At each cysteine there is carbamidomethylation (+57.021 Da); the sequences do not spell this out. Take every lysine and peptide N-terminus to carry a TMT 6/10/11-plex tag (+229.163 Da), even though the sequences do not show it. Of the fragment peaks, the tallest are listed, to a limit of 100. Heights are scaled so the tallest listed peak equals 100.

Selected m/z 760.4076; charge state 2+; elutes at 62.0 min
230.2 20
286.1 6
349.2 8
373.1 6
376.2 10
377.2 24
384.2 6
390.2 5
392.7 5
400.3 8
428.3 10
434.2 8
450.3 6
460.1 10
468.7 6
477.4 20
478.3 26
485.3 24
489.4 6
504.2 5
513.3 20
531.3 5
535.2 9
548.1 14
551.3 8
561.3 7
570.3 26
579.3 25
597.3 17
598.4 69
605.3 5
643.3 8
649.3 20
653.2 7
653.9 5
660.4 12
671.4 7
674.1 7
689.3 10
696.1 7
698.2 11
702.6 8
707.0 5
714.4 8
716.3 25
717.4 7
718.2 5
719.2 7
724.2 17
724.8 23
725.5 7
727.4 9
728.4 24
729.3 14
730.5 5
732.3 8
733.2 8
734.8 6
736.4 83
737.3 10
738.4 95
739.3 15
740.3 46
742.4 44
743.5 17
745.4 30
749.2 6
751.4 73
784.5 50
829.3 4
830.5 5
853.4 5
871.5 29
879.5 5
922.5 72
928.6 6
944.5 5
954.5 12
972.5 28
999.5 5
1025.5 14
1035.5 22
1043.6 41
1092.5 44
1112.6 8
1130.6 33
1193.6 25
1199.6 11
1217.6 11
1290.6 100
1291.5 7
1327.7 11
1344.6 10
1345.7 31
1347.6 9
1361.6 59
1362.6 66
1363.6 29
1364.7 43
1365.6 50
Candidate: PTGLWSTASSQR - very high, 99%
Modifications: only the fixed ones; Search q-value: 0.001; From protein: LIM domain-containing protein 1 (LIMD1, Q9UGP4); Protein's organism: Homo sapiens; Neutral mass: 1518.801 Da
Fragment annotation:
286.1	y2-NH3
373.1	y3-NH3
390.2	y3
400.3	a2
428.3	b2
485.3	b3
531.3	y5-NH3
548.1	y5
570.3	a4
597.3	y11^2
598.4	b4
649.3	y6
719.2	y7-NH3
736.4	y7
737.3	y7+i
751.4	prec-H2O^2
784.5	b5
853.4	b6-H2O
871.5	b6
922.5	y8
954.5	b7-H2O
972.5	b7
1025.5	b8-H2O
1035.5	y9
1043.6	b8
1092.5	y10
1112.6	b9-H2O
1130.6	b9
1193.6	y11
1199.6	b10-H2O
1217.6	b10
1327.7	b11-H2O
1345.7	b11

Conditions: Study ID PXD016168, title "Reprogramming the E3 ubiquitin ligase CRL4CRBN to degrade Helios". Species: Homo sapiens. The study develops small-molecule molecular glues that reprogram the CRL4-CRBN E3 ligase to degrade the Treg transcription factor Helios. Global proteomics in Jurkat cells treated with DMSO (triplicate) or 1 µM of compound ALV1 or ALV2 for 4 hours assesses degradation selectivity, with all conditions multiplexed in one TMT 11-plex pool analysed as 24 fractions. Sample conditions: run type: fraction series; strain: Jurkat; material: cells; health: T-cell acute lymphoblastic leukemia cell line; time: 4 hours; tmt channels: vehicle (DMSO) x3, ALV1 1 µM, ALV2 1 µM; fraction: 1. Proteins were digested with trypsin. Precursors were fragmented using CID; instrument: Orbitrap Fusion Lumos. MS2 resolution: low (0.5 m/z tolerance).